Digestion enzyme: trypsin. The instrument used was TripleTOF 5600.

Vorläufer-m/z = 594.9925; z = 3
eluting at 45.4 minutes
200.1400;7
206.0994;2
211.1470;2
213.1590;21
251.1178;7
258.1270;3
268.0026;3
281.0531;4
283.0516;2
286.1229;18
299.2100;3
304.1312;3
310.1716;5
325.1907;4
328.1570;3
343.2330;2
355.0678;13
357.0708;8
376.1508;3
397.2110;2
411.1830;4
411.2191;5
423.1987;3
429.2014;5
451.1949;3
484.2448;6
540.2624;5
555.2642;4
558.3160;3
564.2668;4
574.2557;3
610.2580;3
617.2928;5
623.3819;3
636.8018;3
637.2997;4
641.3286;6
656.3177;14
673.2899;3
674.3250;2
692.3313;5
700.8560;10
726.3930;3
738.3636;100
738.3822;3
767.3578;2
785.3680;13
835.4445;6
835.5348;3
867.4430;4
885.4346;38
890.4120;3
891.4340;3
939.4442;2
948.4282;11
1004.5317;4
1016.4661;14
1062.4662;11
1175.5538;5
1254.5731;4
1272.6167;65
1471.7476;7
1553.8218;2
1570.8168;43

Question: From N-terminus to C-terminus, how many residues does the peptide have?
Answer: Residue count: 16.

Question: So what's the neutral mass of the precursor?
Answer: 1781.956 Da [(m/z − 1.00728) × 3].

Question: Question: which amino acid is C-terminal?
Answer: K (lysine).

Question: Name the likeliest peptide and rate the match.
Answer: LVVAKPLNYETASSYK
Probability correct: 99%

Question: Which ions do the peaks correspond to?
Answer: {"internal AK": 200.1400, "b_2": 213.1590, "internal VAK": 299.2100, "y_2": 310.1716, "y_3": 397.2110, "y_4": 484.2448, "internal PLNYE": 617.2928, "y_11^2": 636.8018, "y_11^2 13C": 637.2997, "y_6": 656.3177, "y_12-NH3^2": 692.3313, "y_12^2": 700.8560, "y_7-H2O": 767.3578, "y_7": 785.3680, "y_15^2": 835.4445, "b_8": 835.5348, "y_8": 948.4282, "y_9": 1062.4662, "y_10": 1175.5538, "y_11": 1272.6167, "y_13": 1471.7476, "y_14": 1570.8168}

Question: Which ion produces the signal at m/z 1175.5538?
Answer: Identity of m/z 1175.5538: y_10 - the last 10 residues (LNYETASSYK), charge 1+.

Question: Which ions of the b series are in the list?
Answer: b2 and b8.